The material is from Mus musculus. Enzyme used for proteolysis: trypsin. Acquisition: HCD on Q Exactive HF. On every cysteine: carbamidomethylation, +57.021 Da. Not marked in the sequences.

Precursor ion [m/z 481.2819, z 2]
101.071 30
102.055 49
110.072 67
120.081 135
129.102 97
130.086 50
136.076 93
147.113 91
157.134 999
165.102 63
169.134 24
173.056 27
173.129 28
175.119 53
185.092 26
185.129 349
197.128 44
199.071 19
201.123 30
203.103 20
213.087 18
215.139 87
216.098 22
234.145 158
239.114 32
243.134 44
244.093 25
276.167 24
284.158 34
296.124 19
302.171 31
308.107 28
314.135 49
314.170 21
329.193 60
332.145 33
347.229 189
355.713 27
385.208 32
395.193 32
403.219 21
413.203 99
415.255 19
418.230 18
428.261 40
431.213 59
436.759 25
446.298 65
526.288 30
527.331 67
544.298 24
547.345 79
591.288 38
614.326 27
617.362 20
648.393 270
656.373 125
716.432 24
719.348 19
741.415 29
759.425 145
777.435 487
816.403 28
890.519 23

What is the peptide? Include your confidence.
ALETTVLSK (99%)

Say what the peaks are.
102.055 = Imm-E; 129.102 = y1-H2O; 130.086 = y1-NH3; 147.113 = y1; 157.134 = a2; 173.129 = TV-CO internal; 185.092 = TT-H2O internal; 185.129 = b2; 201.123 = TV internal; 203.103 = TT internal; 215.139 = y4-NH3++; 234.145 = y2; 243.134 = LE internal; 284.158 = TTV-H2O internal; 302.171 = TTV internal; 314.135 = ETT-H2O internal; 314.170 = b3; 332.145 = ETT internal; 347.229 = y3; 415.255 = TTVL internal; 431.213 = ETTV internal; 436.759 = y8-H2O++; 446.298 = y4; 547.345 = y5; 648.393 = y6; 759.425 = y7-H2O; 777.435 = y7; 890.519 = y8

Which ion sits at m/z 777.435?
m/z 777.435 is due to y7, that is, the last 7 residues (ETTVLSK), charge 1+.

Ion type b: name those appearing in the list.
b2 and b3.

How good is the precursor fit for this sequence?
Theoretical m/z = 481.2819, thus error = +0.1 ppm.